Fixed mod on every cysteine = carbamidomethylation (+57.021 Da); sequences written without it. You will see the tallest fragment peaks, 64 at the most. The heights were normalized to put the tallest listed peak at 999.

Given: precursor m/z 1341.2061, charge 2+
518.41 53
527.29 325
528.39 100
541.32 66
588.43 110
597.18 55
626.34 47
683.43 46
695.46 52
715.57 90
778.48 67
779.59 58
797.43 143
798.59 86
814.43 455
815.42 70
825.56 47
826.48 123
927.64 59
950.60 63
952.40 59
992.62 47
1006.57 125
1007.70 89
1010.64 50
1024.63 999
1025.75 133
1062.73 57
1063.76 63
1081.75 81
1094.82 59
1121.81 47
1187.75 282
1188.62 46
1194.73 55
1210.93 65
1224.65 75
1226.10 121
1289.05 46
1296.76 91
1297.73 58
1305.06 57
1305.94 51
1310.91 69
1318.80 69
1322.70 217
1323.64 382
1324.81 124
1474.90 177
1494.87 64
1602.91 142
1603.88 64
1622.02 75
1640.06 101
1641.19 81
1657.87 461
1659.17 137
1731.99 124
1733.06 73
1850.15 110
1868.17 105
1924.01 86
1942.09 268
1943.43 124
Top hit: LVLATQNPIEQEGTYPLPEAQVDR
Chance of being right: 0.90
Modified residues: none | Precursor error: +10.0 ppm | Intensity explained: 59% | Cleavages seen: 9 of 23 | Species: Myxococcus xanthus | Precursor neutral mass: 2680.398 Da | Specificity: one end was not made by the enzyme | Stretches of unproven order: L1-N7, P8-I9, E12-T14, P18-E19, A20-R24
Peak identities:
y9: 1024.63
b15: 1657.87
y7: 814.43
y10: 1187.75
y17: 1942.09
y13: 1474.90
y7-NH3: 797.43
y14: 1602.91
y9+i: 1025.75
y9-H2O: 1006.57
y15: 1731.99
y5: 588.43
b17-H2O: 1850.15
b17: 1868.17
b15-H2O: 1640.06
y9-H2O+i: 1007.70
y17-H2O: 1924.01
y7-NH3+i: 798.59
b15-H2O+i: 1641.19
y15+i: 1733.06
y7+i: 815.42
b12-H2O: 1318.80
b14: 1494.87
y14+i: 1603.88
b9: 950.60
y8: 927.64
b10-NH3: 1062.73
y10+i: 1188.62

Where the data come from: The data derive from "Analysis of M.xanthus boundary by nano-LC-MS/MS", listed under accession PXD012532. In terms of species, the sample is from Myxococcus xanthus DK 1622. Protein digestion was performed with trypsin. For these measurements the instrument was LTQ Orbitrap Velos and fragmentation was done by CID. The fragment scans are low resolution (about ±0.5 m/z).